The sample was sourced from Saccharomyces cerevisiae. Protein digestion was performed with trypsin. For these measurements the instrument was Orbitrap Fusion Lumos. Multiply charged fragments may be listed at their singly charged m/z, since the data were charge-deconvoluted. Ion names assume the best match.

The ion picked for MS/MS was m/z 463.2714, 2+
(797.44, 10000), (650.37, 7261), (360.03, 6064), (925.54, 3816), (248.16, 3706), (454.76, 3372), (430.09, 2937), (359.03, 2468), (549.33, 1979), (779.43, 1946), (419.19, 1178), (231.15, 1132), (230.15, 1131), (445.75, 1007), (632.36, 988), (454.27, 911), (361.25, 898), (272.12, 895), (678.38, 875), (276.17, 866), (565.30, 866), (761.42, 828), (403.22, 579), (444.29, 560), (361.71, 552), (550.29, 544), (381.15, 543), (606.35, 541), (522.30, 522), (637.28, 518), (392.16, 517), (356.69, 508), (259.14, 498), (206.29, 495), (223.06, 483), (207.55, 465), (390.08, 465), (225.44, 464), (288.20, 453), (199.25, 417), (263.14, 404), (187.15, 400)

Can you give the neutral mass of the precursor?
924.528 Da, calculated as (m/z − 1.00728) × 2.

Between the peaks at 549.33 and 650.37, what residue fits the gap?
A gap of 101.04 fits threonine (T), residue mass 101.05.

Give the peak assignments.
  248.16 y(2)
  361.25 y(3)
  549.33 y(5)
  650.37 y(6)
  797.44 y(7)
  276.17 b(2)
  565.30 b(5)
  678.38 b(6)
  779.43 b(7)
  230.15 y(2)-H2O
  632.36 y(6)-H2O
  259.14 b(2)-NH3
  761.42 b(7)-H2O
  454.27 prec-H2O++
  454.76 prec-NH3++
  925.54 prec
  403.22 int. TSTI

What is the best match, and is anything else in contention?
KFTSTITK
Confidence in the match: firm, 99%

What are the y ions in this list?
y2, y3, y5, y6 and y7.